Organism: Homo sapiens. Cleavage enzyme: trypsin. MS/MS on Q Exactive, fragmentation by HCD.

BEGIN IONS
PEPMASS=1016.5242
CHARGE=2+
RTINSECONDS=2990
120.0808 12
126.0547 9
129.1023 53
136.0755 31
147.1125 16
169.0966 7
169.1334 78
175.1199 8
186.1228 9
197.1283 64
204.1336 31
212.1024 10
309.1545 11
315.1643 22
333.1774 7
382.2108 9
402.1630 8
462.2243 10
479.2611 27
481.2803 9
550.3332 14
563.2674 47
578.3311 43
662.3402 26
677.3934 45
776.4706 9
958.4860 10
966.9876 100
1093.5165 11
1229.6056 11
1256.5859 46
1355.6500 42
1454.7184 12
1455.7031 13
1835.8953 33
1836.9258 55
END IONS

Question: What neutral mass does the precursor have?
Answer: 2031.034 Da, where the mass equals 2 times (m/z − 1.00728).

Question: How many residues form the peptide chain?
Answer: A total of 19 residues.

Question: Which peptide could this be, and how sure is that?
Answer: VPPNGLVVYC(cam)GTIVTEEGK
Chance of being right: 0.99

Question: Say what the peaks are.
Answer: [(129.1023, "y1-H2O"), (136.0755, "immonium Y"), (147.1125, "y1"), (169.1334, "a2"), (186.1228, "y2-H2O"), (197.1283, "b2"), (204.1336, "y2"), (212.1024, "int PN"), (309.1545, "int PPN"), (315.1643, "y3-H2O"), (333.1774, "y3"), (382.2108, "int PNGL"), (462.2243, "y4"), (479.2611, "int PPNGL"), (481.2803, "int PNGLV"), (550.3332, "a6"), (563.2674, "y5"), (578.3311, "b6"), (662.3402, "y6"), (677.3934, "b7"), (776.4706, "b8"), (958.4860, "y18-NH3²⁺"), (966.9876, "y18²⁺"), (1093.5165, "y10"), (1256.5859, "y11"), (1355.6500, "y12"), (1454.7184, "y13"), (1835.8953, "y17")]

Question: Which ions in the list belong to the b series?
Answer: b2, b6, b7 and b8.

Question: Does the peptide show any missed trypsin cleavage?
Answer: Missed cleavages: none.